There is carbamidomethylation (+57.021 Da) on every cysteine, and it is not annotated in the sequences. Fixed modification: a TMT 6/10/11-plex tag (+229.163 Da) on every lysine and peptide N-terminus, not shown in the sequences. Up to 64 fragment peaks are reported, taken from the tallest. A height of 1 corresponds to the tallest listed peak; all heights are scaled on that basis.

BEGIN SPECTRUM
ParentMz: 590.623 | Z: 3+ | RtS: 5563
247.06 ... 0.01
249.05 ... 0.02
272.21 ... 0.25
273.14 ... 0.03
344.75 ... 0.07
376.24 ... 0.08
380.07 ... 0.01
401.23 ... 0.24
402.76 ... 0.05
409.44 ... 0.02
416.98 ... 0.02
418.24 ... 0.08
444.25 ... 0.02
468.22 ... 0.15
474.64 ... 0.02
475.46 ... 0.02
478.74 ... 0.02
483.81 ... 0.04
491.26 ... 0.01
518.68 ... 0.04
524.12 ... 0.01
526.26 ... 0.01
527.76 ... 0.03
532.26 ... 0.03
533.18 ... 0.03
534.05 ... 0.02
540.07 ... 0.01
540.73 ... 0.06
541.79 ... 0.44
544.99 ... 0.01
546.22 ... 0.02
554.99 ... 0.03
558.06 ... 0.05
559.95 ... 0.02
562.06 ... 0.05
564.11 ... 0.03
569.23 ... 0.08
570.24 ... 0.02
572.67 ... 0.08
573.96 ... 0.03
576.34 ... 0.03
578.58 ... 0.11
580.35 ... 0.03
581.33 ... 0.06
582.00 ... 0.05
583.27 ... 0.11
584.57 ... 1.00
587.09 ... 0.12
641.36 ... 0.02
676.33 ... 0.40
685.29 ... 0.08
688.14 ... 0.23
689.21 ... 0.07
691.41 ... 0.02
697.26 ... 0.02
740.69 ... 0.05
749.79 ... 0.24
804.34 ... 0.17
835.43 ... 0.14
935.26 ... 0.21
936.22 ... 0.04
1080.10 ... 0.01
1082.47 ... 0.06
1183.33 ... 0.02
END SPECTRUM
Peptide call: TLNMDMFTWEPR
P(correct): 0.99
Next best: none
Mods: only the fixed ones
Explained intensity: 77%
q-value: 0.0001
Source protein: EGF-like repeat and discoidin I-like domain-containing protein 3 (Edil3, O35474)
Protein positions: 343-354
Organism: Mus musculus
Matched peaks:
272.21 y2
344.75 y5++
401.23 y3
418.24 y6++
468.22 b6++
474.64 y7-H2O++
483.81 y7++
541.79 b7++
558.06 b3
569.23 y4-H2O
583.27 b8-H2O++
584.57 prec-H2O+++
587.09 y4
676.33 b9-H2O++
685.29 b9++
688.14 y5
740.69 b10-H2O++
749.79 b10++
804.34 b5
835.43 y6
935.26 b6
936.22 b6 iso1
1082.47 b7
1183.33 b8

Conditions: The sample analysed here came from Mus musculus. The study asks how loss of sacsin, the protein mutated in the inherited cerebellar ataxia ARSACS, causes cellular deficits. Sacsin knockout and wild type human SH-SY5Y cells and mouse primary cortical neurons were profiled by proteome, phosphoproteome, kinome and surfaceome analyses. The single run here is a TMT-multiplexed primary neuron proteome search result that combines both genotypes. Cleavage enzyme: trypsin. Frag. method: CID. The fragment scans are low resolution (about ±0.5 m/z).